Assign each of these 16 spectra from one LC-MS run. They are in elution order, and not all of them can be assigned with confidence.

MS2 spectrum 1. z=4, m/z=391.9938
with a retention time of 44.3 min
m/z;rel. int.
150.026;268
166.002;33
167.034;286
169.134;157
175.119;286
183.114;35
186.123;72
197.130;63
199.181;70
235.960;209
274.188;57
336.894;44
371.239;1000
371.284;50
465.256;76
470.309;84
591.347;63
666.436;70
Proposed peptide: KASKELNKPVVPVR
Confidence: 90%
Runners-up: n/a
Matched intensity: 62%
Observed mass: 1563.946 Da
Stretches of unproven order: K1-K8, P9-V10
What each peak is: [(175.119, "y1"), (274.188, "y2"), (371.239, "y3"), (186.123, "y3^2"), (470.309, "y4"), (666.436, "y6"), (183.114, "b2-NH3"), (169.134, "internal PV-CO"), (197.130, "internal PV")]

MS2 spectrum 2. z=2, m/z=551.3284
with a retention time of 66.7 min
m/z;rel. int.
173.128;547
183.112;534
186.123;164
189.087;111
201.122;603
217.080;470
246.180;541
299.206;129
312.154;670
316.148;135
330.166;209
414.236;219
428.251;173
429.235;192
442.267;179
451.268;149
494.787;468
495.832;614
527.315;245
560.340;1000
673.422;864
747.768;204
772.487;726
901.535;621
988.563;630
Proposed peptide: LSEVLGKEVK
Confidence: 99%
Runners-up: n/a
Matched intensity: 90%
Observed mass: 1100.642 Da
Stretches of unproven order: G6-E8, V9-K10
What each peak is: [(246.180, "y2"), (560.340, "y5"), (673.422, "y6"), (772.487, "y7"), (901.535, "y8"), (451.268, "y8^2"), (988.563, "y9"), (494.787, "y9^2"), (201.122, "b2"), (330.166, "b3"), (429.235, "b4"), (442.267, "y8-H2O^2"), (183.112, "b2-H2O"), (312.154, "b3-H2O"), (173.128, "a2"), (186.123, "internal GK"), (189.087, "internal SE-CO"), (217.080, "internal SE"), (299.206, "internal LGK"), (316.148, "internal SEV"), (414.236, "internal GKEV"), (428.251, "internal LGKE")]

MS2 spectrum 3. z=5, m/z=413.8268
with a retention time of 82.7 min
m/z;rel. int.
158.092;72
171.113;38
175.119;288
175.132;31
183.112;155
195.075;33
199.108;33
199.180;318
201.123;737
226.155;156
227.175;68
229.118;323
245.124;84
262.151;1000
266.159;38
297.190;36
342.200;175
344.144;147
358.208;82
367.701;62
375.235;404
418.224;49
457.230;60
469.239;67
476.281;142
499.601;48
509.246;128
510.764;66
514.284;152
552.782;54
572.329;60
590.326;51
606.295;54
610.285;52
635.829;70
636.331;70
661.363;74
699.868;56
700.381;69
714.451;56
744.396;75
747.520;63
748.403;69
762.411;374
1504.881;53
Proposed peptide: ILDLDPKAGDHKTANTLSR
Confidence: 99%
Runners-up: n/a
Matched intensity: 85%
Observed mass: 2064.098 Da
Stretches of unproven order: L4-D5, P6-K7, A8-D10, H11-K12
What each peak is: [(175.119, "y1"), (262.151, "y2"), (375.235, "y3"), (476.281, "y4"), (590.326, "y5"), (661.363, "y6"), (762.411, "y7"), (514.284, "y9^2"), (635.829, "y12^2"), (748.403, "y14^2"), (227.175, "b2"), (342.200, "b3"), (158.092, "y1-NH3"), (245.124, "y2-NH3"), (358.208, "y3-NH3"), (744.396, "y7-H2O"), (199.180, "a2"), (183.112, "internal LS-H2O"), (201.123, "internal LS"), (226.155, "internal PK"), (229.118, "internal LD"), (266.159, "internal HK"), (297.190, "internal PKA"), (344.144, "internal DLD"), (457.230, "internal LDLD"), (469.239, "internal PKAGD"), (606.295, "internal PKAGDH"), (636.331, "y12^2 iso1")]

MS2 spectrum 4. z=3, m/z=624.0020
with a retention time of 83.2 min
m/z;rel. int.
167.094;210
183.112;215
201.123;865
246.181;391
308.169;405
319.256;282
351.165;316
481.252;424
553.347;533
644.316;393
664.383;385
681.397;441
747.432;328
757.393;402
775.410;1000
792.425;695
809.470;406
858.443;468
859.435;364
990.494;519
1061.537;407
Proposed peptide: EVNRYLTNAQQGHLVK
Confidence: 90%
Runners-up: n/a
Matched intensity: 86%
Observed mass: 1868.984 Da
Stretches of unproven order: E1-L6, T7-N8, G12-L14, V15-K16
What each peak is: [(246.181, "y2"), (553.347, "y5"), (681.397, "y6"), (809.470, "y7"), (775.410, "b6"), (990.494, "b8"), (1061.537, "b9"), (664.383, "y6-NH3"), (792.425, "y7-NH3"), (481.252, "b4-H2O"), (644.316, "b5-H2O"), (757.393, "b6-H2O"), (858.443, "b7-H2O"), (859.435, "b7-NH3"), (201.123, "a2"), (308.169, "internal GHL")]

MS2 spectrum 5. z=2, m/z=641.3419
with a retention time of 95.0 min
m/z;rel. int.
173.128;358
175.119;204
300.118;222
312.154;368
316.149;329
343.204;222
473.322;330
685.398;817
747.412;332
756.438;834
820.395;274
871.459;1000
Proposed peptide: [Gln->pyro-Glu]-QVTVDAPDIKGR
Confidence: 99%
Runners-up: n/a
Matched intensity: 78%
Observed mass: 1280.669 Da
Stretches of unproven order: Q1-T3, P7-D8, I9-G11
What each peak is: [(175.119, "y1"), (473.322, "y4"), (685.398, "y6"), (343.204, "y6^2"), (756.438, "y7"), (871.459, "y8"), (312.154, "b3"), (316.149, "internal TVD")]

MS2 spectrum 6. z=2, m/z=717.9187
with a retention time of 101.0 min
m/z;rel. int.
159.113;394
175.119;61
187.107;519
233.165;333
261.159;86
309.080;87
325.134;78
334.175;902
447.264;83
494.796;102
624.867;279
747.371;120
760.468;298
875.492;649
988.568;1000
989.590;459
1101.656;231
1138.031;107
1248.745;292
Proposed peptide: SVFIIDSEKKLR
Confidence: 99%
Runners-up: n/a
Matched intensity: 86%
Observed mass: 1433.823 Da
Stretches of unproven order: S1-V2, S7-L11
What each peak is: [(175.119, "y1"), (760.468, "y6"), (875.492, "y7"), (988.568, "y8"), (494.796, "y8^2"), (1101.656, "y9"), (1248.745, "y10"), (624.867, "y10^2"), (187.107, "b2"), (334.175, "b3"), (447.264, "b4"), (159.113, "a2"), (233.165, "internal FI-CO"), (261.159, "internal FI")]

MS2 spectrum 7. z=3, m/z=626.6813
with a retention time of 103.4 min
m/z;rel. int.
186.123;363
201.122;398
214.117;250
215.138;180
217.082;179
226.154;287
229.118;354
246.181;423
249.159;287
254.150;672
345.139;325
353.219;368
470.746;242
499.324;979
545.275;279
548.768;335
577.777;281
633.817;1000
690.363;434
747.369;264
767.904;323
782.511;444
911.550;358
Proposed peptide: NVIREM[Oxidation]AHEGLLPGVVK
Confidence: 90%
Runners-up: n/a
Matched intensity: 66%
Observed mass: 1877.022 Da
Stretches of unproven order: N1-V2, I3-H8, G10-L11, P13-V15, V16-K17
What each peak is: [(246.181, "y2"), (499.324, "y5"), (782.511, "y8"), (911.550, "y9"), (214.117, "b2"), (548.768, "b9^2"), (633.817, "b11^2"), (690.363, "b12^2"), (767.904, "y14-NH3^2"), (186.123, "a2"), (254.150, "internal PGV"), (353.219, "internal PGVV")]

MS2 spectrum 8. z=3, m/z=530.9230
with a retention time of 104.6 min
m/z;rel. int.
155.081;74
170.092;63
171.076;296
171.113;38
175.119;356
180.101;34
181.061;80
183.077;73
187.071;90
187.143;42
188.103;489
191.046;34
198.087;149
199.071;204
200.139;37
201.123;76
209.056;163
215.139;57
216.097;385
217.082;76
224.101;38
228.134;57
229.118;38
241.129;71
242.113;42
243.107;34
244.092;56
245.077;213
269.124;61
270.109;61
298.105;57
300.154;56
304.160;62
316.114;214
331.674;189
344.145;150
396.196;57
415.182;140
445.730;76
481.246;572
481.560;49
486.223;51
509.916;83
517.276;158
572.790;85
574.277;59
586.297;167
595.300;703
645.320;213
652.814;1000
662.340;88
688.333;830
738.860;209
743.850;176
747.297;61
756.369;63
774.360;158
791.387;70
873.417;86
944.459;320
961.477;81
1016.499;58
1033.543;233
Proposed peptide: NTADEVAVEAMRER
Confidence: 99%
Runners-up: n/a
Matched intensity: 77%
Observed mass: 1589.747 Da
Stretches of unproven order: E5-V6, A10-R12
What each peak is: [(175.119, "y1"), (304.160, "y2"), (662.340, "y5"), (331.674, "y5^2"), (791.387, "y6"), (396.196, "y6^2"), (445.730, "y7^2"), (961.477, "y8"), (481.246, "y8^2"), (595.300, "y10^2"), (652.814, "y11^2"), (688.333, "y12^2"), (738.860, "y13^2"), (216.097, "b2"), (574.277, "y4-NH3"), (645.320, "y5-NH3"), (774.360, "y6-NH3"), (873.417, "y7-NH3"), (944.459, "y8-NH3"), (586.297, "y10-H2O^2"), (198.087, "b2-H2O"), (199.071, "b2-NH3"), (269.124, "b3-H2O"), (270.109, "b3-NH3"), (188.103, "a2"), (171.113, "internal VA"), (187.071, "internal AD"), (201.123, "internal EV-CO"), (217.082, "internal DE-CO"), (229.118, "internal EV"), (245.077, "internal DE"), (298.105, "internal ADE-H2O"), (300.154, "internal EVA"), (316.114, "internal ADE"), (344.145, "internal DEV"), (415.182, "internal ADEV")]

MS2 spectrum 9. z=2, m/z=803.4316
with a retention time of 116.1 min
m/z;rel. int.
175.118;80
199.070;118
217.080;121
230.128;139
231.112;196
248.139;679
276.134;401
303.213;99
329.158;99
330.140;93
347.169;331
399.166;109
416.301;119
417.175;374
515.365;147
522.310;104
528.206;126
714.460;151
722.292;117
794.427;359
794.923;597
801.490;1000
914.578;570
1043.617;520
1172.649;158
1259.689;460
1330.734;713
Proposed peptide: QFASEEISAQVLRK
Confidence: 99%
Runners-up: n/a
Matched intensity: 90%
Observed mass: 1604.849 Da
Stretches of unproven order: Q1-F2, A9-Q10, R13-K14
What each peak is: [(303.213, "y2"), (416.301, "y3"), (515.365, "y4"), (714.460, "y6"), (801.490, "y7"), (914.578, "y8"), (1043.617, "y9"), (522.310, "y9^2"), (1172.649, "y10"), (1259.689, "y11"), (1330.734, "y12"), (276.134, "b2"), (347.169, "b3"), (329.158, "b3-H2O"), (330.140, "b3-NH3"), (417.175, "b4-NH3"), (248.139, "a2"), (794.427, "precursor-H2O^2"), (794.923, "precursor-NH3^2"), (199.070, "internal SE-H2O"), (217.080, "internal SE")]

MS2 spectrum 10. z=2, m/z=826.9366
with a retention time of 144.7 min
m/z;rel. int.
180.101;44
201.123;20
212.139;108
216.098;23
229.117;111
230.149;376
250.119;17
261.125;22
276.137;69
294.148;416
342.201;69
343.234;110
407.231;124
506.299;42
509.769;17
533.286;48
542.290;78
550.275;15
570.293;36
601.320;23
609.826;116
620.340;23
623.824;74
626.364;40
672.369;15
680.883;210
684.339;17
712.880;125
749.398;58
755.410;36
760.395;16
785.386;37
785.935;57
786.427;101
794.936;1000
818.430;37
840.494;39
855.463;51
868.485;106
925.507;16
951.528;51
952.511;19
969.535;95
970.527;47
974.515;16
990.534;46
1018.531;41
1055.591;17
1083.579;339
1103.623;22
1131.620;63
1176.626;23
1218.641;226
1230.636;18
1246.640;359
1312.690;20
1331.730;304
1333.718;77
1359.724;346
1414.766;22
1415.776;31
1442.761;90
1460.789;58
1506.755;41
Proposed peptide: LDLAGRELTNYLM[Oxidation]K
Confidence: 99%
Runners-up: n/a
Matched intensity: 82%
Observed mass: 1651.859 Da
Stretches of unproven order: L1-D2, A4-R6
What each peak is: [(294.148, "y2"), (407.231, "y3"), (570.293, "y4"), (684.339, "y5"), (785.386, "y6"), (712.880, "y12^2"), (229.117, "b2"), (342.201, "b3"), (626.364, "b6"), (755.410, "b7"), (868.485, "b8"), (969.535, "b9"), (1083.579, "b10"), (542.290, "b10^2"), (1246.640, "b11"), (623.824, "b11^2"), (1359.724, "b12"), (1506.755, "b13"), (230.149, "y2-CH4SO"), (276.137, "y2-H2O"), (343.234, "y3-CH4SO"), (506.299, "y4-CH4SO"), (620.340, "y5-CH4SO"), (680.883, "y12-CH4SO^2"), (951.528, "b9-H2O"), (952.511, "b9-NH3"), (533.286, "b10-H2O^2"), (1442.761, "b13-CH4SO"), (201.123, "a2"), (840.494, "a8"), (1218.641, "a11"), (1331.730, "a12"), (794.936, "precursor-CH4SO^2"), (818.430, "precursor-NH3^2"), (216.098, "internal TN"), (261.125, "internal LM[Oxidation]")]

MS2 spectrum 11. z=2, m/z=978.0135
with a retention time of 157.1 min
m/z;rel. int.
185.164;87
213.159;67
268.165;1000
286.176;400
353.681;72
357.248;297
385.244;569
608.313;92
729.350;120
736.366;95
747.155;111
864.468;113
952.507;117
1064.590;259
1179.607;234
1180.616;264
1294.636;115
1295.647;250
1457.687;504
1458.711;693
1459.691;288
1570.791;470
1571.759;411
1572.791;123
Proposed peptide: ATLVIYDDLSKQAQAYR
Confidence: 99%
Runners-up: n/a
Matched intensity: 69%
Observed mass: 1954.012 Da
Stretches of unproven order: A1-L3, L9-S10, A13-R17
What each peak is: [(608.313, "y5"), (736.366, "y6"), (864.468, "y7"), (1064.590, "y9"), (1179.607, "y10"), (1294.636, "y11"), (1457.687, "y12"), (729.350, "y12^2"), (1570.791, "y13"), (286.176, "b3"), (385.244, "b4"), (268.165, "b3-H2O"), (357.248, "a4"), (185.164, "internal LV-CO"), (213.159, "internal LV"), (1180.616, "y10 iso1")]

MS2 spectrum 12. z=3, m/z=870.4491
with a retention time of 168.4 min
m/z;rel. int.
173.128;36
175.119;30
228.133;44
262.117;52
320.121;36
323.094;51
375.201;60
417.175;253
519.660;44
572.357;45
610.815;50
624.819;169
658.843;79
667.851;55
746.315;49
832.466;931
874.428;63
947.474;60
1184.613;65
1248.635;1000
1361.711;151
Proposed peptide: KTETDNGKINFIPGFDPYIGNIR
Confidence: 90%
Runners-up: n/a
Matched intensity: 83%
Observed mass: 2608.325 Da
Stretches of unproven order: K1-K8, I9-F11, P13-D16, P17-Y18, I19-I22
What each peak is: [(175.119, "y1"), (572.357, "y5"), (832.466, "y7"), (874.428, "b8"), (1248.635, "b11"), (624.819, "b11^2"), (1361.711, "b12"), (262.117, "internal NF"), (375.201, "internal INF"), (417.175, "internal PGFD")]

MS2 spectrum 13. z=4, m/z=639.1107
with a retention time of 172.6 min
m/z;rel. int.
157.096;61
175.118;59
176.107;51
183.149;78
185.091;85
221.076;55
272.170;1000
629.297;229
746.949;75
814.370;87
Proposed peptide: SPLFFVDKIQKPLLIGQGANDPR
Confidence: 60%
Runners-up: n/a
Observed mass: 2552.414 Da
What each peak is: [(175.118, "y1"), (272.170, "y2"), (629.297, "y6"), (814.370, "y8"), (185.091, "b2"), (157.096, "a2")]

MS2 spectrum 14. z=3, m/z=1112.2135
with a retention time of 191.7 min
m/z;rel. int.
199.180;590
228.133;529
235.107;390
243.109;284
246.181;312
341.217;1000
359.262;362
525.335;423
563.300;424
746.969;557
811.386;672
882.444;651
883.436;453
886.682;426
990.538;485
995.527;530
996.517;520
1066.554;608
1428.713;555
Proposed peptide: LINLAAAEGHPSAVMDMSFANQALAC[Carbamidomethyl]EYLVK
Confidence: 90%
Runners-up: n/a
Matched intensity: 70%
Observed mass: 3333.619 Da
Stretches of unproven order: L1-N3, L4-A5, A6-H10, P11-Q22, C26-Y28, V30-K31
What each peak is: [(246.181, "y2"), (359.262, "y3"), (811.386, "y6"), (882.444, "y7"), (995.527, "y8"), (1066.554, "y9"), (341.217, "b3"), (525.335, "b5"), (990.538, "b10"), (199.180, "a2"), (228.133, "internal IN"), (235.107, "internal SF"), (243.109, "internal NQ")]

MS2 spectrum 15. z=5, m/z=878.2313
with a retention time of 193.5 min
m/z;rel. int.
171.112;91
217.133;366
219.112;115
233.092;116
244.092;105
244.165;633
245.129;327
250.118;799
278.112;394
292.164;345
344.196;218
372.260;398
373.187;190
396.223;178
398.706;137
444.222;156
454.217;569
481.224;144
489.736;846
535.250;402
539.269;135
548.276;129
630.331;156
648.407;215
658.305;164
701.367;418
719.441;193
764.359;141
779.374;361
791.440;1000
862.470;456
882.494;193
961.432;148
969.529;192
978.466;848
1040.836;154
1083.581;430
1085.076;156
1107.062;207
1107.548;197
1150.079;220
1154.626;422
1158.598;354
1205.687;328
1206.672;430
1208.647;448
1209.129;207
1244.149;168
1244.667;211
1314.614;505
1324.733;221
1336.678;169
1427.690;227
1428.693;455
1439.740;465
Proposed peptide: NYKEPFQAVSSSM[Oxidation]TEDAAVFGGLKNM[Oxidation]IDGLANSYALYKPK
Confidence: 90%
Runners-up: n/a
Matched intensity: 60%
Observed mass: 4386.120 Da
Stretches of unproven order: N1-Y2, K3-E4, P5-F6, S10-E15, D16-V19, G21-I27, G29-L30, L36-Y37, P39-K40
What each peak is: [(244.165, "y2"), (372.260, "y3"), (648.407, "y5"), (719.441, "y6"), (882.494, "y7"), (969.529, "y8"), (1083.581, "y9"), (1154.626, "y10"), (1324.733, "y12"), (1439.740, "y13"), (1085.076, "y20^2"), (1158.598, "y21^2"), (1336.678, "y25^2"), (278.112, "b2"), (535.250, "b4"), (779.374, "b6"), (454.217, "b7^2"), (978.466, "b8"), (489.736, "b8^2"), (539.269, "b9^2"), (1150.079, "y21-NH3^2"), (961.432, "b8-NH3"), (481.224, "b8-NH3^2"), (250.118, "a2"), (171.112, "internal AV"), (217.133, "internal PF-CO"), (245.129, "internal PF"), (292.164, "internal YK"), (373.187, "internal PFQ"), (444.222, "internal PFQA")]

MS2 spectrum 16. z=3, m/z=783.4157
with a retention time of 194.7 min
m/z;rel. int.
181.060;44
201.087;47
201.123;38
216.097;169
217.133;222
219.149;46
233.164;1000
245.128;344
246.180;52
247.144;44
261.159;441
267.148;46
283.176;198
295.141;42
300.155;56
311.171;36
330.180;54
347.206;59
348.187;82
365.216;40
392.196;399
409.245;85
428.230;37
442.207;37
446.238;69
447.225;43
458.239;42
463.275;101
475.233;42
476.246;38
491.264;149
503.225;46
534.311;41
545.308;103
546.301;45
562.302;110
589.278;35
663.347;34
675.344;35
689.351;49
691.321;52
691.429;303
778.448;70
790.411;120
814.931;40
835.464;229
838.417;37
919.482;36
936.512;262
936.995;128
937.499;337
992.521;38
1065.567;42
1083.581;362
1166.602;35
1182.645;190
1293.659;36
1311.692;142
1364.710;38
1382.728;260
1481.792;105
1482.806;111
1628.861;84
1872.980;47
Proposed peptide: FLSQPFFVAEVFTGSPGKYVK
Confidence: 99%
Runners-up: n/a
Matched intensity: 79%
Observed mass: 2347.225 Da
Stretches of unproven order: F1-L2, P5-F6, S15-K18, V20-K21
What each peak is: [(246.180, "y2"), (409.245, "y3"), (778.448, "y7"), (835.464, "y8"), (936.512, "y9"), (1083.581, "y10"), (1182.645, "y11"), (1311.692, "y12"), (1382.728, "y13"), (1481.792, "y14"), (1628.861, "y15"), (814.931, "y15^2"), (1872.980, "y17"), (936.995, "y17^2"), (261.159, "b2"), (348.187, "b3"), (476.246, "b4"), (919.482, "y9-NH3"), (1065.567, "y10-H2O"), (1364.710, "y13-H2O"), (992.521, "y18-NH3^2"), (330.180, "b3-H2O"), (458.239, "b4-H2O"), (233.164, "a2"), (201.087, "internal AE"), (201.123, "internal LS"), (216.097, "internal SQ"), (217.133, "internal PF-CO"), (219.149, "internal FV-CO"), (245.128, "internal PF"), (247.144, "internal FV"), (267.148, "internal FF-CO"), (283.176, "internal PGK"), (295.141, "internal FF"), (300.155, "internal VAE"), (392.196, "internal PFF"), (446.238, "internal PGKY"), (447.225, "internal FVAE"), (491.264, "internal PFFV"), (545.308, "internal PGKYV"), (562.302, "internal PFFVA"), (1482.806, "y14 iso1")]

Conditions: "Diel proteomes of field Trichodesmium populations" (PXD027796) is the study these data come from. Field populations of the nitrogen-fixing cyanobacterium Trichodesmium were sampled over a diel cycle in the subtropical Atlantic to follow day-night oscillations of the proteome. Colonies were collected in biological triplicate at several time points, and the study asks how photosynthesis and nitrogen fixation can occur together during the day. Hand-picked colonies rinsed in filtered seawater, collected on 0.2 µm filters and flash frozen; SDS protein extraction, tube-gel trypsin digestion; 4 h C18 nanoLC gradient on a Q Exactive HF, MS1 m/z 380-1280, data-dependent acquisition. Sample details: organism: Trichodesmium; material: colonies of mixed morphology; setting: open ocean surface, subtropical Atlantic; extract: SDS protein extract, tryptic digest. Digestion enzyme: trypsin. Spectrometer: Q Exactive HF.